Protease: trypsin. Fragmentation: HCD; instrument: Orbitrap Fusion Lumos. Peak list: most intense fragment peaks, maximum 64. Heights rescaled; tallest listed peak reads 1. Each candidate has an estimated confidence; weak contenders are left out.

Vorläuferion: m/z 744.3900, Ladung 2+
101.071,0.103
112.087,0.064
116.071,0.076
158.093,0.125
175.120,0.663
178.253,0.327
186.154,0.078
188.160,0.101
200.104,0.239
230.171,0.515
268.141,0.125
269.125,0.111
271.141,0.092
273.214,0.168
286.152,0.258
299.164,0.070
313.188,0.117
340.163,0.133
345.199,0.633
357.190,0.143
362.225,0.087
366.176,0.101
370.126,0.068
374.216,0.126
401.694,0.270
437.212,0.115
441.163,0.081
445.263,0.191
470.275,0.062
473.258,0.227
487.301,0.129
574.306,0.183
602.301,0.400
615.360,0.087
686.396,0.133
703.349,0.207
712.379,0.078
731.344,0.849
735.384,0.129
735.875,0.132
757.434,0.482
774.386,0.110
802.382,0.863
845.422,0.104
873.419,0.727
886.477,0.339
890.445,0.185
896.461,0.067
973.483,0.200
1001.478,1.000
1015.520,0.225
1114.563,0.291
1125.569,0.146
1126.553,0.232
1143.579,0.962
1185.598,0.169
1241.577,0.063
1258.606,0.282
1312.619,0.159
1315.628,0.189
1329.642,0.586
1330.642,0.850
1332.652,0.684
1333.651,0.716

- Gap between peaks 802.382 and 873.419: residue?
  Delta = 71.037; match: alanine (A) (residue mass 71.037).

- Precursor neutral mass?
  With 1.00728 as the proton mass, (m/z − 1.00728) × 2 = 1486.765 Da.

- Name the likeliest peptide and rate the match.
  (tmt)-DQEEAAQLAQR
Posterior probability: 0.99
Runners-up: -

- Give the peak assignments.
  m/z 175.120: y(1) +R
m/z 374.216: y(3) +AQ
m/z 487.301: y(4) +L
m/z 615.360: y(5) +Q
m/z 686.396: y(6) +A
m/z 757.434: y(7) +A
m/z 886.477: y(8) +E
m/z 1015.520: y(9) +E
m/z 1143.579: y(10) +Q
m/z 345.199: b(1) +(tmt)-D
m/z 473.258: b(2) +Q
m/z 602.301: b(3) +E
m/z 731.344: b(4) +E
m/z 802.382: b(5) +A
m/z 873.419: b(6) +A
m/z 1001.478: b(7) +Q
m/z 1114.563: b(8) +L
m/z 1185.598: b(9) +A
m/z 158.093: y(1)-NH3
m/z 286.152: y(2)-NH3
m/z 357.190: y(3)-NH3
m/z 470.275: y(4)-NH3
m/z 1125.569: y(10)-H2O
m/z 1126.553: y(10)-NH3
m/z 445.263: a(2)
m/z 574.306: a(3)
m/z 703.349: a(4)
m/z 774.386: a(5)
m/z 845.422: a(6)
m/z 973.483: a(7)
m/z 735.384: precursor-H2O 2+
m/z 735.875: precursor-NH3 2+
m/z 200.104: int(AQ)
m/z 271.141: int(AAQ)
m/z 313.188: int(AQL)
m/z 101.071: imm. Q
m/z 112.087: imm. R-NH3
m/z 230.171: cleaved tag